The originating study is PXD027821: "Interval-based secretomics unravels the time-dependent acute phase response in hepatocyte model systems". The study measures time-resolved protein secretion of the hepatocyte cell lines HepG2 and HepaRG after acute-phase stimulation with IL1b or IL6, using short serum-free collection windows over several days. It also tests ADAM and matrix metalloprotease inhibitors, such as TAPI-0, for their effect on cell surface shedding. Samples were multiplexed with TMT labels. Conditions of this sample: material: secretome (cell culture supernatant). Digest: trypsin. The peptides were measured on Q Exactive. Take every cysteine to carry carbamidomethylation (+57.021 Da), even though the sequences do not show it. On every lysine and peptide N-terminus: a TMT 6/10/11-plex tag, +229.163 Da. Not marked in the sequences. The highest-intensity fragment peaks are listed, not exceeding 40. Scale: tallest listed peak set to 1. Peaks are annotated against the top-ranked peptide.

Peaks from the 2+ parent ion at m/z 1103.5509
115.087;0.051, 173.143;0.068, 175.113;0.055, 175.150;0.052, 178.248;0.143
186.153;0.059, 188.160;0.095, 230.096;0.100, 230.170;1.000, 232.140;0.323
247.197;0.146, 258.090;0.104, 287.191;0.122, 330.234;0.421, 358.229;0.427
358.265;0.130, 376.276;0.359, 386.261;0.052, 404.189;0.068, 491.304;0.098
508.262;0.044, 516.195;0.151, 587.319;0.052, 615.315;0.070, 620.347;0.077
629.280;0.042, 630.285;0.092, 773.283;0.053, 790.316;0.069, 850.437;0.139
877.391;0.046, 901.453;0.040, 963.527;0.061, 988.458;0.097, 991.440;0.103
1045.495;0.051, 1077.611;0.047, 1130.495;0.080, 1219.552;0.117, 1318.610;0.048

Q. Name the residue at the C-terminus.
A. The residue is lysine (K).

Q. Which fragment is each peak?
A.
376.276  y1
491.304  y2
620.347  y3
850.437  y5
963.527  y6
358.229  b1
615.315  b3
1130.495  b8
358.265  y1-H2O
330.234  a1
587.319  a3
516.195  internal PSESD
629.280  internal PSESDI
230.170  intact tag

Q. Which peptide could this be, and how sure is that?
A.
  QPCPSESDIITEEDK (0.99)

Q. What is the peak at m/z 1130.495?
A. You are looking at b8 at m/z 1130.495, which corresponds to the first 8 residues (QPCPSESD), charge 1+.

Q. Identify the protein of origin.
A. PC4 and SFRS1-interacting protein (PSIP1, O75475), residues 202 to 216.